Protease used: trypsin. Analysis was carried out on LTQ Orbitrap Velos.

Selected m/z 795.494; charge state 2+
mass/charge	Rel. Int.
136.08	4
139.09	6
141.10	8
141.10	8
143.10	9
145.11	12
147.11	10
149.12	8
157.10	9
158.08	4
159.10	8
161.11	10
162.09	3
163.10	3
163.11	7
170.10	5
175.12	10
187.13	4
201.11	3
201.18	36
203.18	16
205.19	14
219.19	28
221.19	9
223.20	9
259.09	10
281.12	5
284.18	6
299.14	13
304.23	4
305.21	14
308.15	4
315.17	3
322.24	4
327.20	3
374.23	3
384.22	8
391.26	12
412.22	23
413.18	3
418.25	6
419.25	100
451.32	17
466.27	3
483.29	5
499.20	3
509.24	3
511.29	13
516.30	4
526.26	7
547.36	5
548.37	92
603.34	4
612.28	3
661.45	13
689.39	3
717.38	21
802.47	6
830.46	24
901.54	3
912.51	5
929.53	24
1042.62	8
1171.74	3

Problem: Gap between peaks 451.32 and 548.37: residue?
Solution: Peak-to-peak difference 97.05; matches proline (P), residue mass 97.05.

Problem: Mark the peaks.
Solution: 451.32 y1, 548.37 y2, 661.45 y3, 1171.74 y8, 419.25 b1, 516.30 b2, 603.34 b3, 717.38 b4, 830.46 b5, 929.53 b6, 1042.62 b7, 912.51 b6-NH3, 391.26 a1, 689.39 a4, 802.47 a5, 901.54 a6, 281.12 PSN-H2O internal, 299.14 PSN internal, 315.17 SNL internal, 327.20 NLV internal, 412.22 PSNL internal, 511.29 PSNLV internal, 305.21 whole tag

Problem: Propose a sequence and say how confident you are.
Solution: {"[iTRAQ8plex]-NPSNLVIPK[iTRAQ8plex]": "very strong, 99%"}

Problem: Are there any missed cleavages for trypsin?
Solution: None.